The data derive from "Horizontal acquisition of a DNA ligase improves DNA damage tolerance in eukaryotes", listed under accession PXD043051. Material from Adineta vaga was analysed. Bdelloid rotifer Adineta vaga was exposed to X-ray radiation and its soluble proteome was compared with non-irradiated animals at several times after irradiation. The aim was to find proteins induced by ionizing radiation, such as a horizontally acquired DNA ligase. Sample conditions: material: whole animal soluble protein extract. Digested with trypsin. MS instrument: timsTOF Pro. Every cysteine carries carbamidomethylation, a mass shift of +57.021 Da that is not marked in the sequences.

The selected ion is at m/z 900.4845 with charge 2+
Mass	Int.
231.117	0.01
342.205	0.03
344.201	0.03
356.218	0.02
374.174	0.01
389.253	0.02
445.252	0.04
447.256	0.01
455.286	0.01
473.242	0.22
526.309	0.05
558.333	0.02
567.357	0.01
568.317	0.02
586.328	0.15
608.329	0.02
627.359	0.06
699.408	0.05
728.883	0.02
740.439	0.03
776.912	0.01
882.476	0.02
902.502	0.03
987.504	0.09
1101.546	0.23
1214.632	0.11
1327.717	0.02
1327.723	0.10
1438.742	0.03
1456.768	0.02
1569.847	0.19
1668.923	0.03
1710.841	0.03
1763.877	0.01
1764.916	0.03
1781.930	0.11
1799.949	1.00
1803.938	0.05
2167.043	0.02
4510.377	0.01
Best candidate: MVLEIINSCLTHTLR (prob. 99%)
Mods: only the fixed ones; Formula: C77H134N22O23S2; Calculated monoisotopic mass: 1798.9434 Da; Precursor mass error: +6.2 ppm; Matched intensity: 83%; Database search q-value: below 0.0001; Order not shown by the fragments: S8-C9, T13-R15
Peak assignments:
b(2) 231.12
int VLE 342.21
b(3) 344.20
int LEI 356.22
y(3) 389.25
int VLEI 455.29
b(4) 473.24
y(4) 526.31
a(5) 558.33
b(5)-H2O 568.32
b(5) 586.33
y(5) 627.36
b(6) 699.41
y(12)++ 728.88
y(6) 740.44
y(13)-NH3++ 776.91
b(8)-H2O 882.48
y(8) 987.50
y(9) 1101.55
y(10) 1214.63
y(11) 1327.72
y(12)-H2O 1438.74
y(12) 1456.77
y(13) 1569.85
y(14) 1668.92
precursor 1799.95